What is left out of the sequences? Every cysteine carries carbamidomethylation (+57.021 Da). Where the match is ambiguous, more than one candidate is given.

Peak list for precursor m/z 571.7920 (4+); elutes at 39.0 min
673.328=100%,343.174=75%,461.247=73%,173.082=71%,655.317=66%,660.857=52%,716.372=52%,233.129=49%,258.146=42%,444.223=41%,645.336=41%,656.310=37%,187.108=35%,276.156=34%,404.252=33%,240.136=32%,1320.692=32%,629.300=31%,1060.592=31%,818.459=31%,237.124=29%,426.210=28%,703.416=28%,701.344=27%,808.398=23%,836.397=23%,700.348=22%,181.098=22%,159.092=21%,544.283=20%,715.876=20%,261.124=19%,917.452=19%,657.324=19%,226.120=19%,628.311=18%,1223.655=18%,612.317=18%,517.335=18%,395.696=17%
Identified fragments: 159.092: Imm-W; 226.120: internal-QP; 233.129: internal-PY-CO; 258.146: y2-H2O; 261.124: internal-PY; 276.156: y2; 343.174: b3; 404.252: y3; 426.210: b4-H2O; 444.223: b4; 517.335: y4; 612.317: y9^2+; 645.336: a6; 655.317: b6-H2O; 656.310: b6-NH3; 660.857: y10^2+; 673.328: b6; 703.416: y5; 715.876: y11-H2O^2+; 716.372: y11-NH3^2+; 808.398: a7; 836.397: b7; 1060.592: y8; 1223.655: y9; 1320.692: y10
Potential peptides:
* RADTQTYQPYNKDWIKEK | firm
Modified residues: none; Elemental formula: C102H154N28O32; Monoisotopic mass: 2283.1284 Da; Intensity explained: 66%; Bond coverage: 11 of 17; Protein match: Enhancer of rudimentary homolog (ERH, P84090); Observed mass: 2283.139 Da; Order not shown by the fragments: R1-D3, Q5-T6, N11-D13, E17-K18

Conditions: Species of origin: Homo sapiens. Conditions of this sample: material: cultured colon cancer cells; method: Q Exactive LC-MS/MS. Ions fragmented via HCD.